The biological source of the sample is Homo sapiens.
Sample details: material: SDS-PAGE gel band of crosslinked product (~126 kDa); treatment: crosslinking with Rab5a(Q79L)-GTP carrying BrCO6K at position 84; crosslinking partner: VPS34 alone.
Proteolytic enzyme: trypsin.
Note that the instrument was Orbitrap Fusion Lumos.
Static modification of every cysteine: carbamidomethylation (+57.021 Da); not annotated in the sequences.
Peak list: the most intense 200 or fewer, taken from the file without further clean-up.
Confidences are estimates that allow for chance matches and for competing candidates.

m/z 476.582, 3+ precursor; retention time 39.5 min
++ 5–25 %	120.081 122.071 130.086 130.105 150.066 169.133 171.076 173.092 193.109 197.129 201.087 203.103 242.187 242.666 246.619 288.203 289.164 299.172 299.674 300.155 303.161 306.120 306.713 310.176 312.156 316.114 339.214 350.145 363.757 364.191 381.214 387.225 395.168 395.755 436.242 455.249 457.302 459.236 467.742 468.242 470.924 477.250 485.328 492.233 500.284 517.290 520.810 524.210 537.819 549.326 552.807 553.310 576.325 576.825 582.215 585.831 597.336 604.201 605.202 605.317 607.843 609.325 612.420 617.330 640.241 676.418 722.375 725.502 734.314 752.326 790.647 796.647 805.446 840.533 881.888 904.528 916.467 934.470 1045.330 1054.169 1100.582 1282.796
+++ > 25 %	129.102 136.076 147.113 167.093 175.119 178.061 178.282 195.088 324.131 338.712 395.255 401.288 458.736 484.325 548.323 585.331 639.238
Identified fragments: 484.33: y4-CH4SO, 195.09: b2, 548.32: y4, 395.26: y6++, 639.24: b6, 324.13: b3, 175.12: y1, 167.09: a2, 401.29: y3, 338.71: y5++, 585.33: y10-CH4SO++, 455.25: precursor-CH4SO+++, 612.42: y5-CH4SO, 485.33: y4-CH4SO isotope, 676.42: y5, 288.20: y2, 640.24: b6 isotope, 549.33: y4 isotope, 617.33: y10++, 552.81: y9++, 395.17: b4, 306.12: b3-H2O, 520.81: y9-CH4SO++, 316.11: int(AED), 585.83: y10-CH4SO++ isotope, 524.21: b5, 752.33: b7, 306.71: y5-CH4SO++, 517.29: y8++, 840.53: y7-CH4SO, 725.50: y6-CH4SO, 553.31: y9++ isotope, 339.21: y5++ isotope, 904.53: y7, 395.76: y6++ isotope, 734.31: b7-H2O
Hits:
- GHEAEDLKM(ox)LIR | secure, 99%
Modifications: oxidation on M9
Formula: C60H102N18O20S
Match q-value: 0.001
Measured neutral mass: 1426.724 Da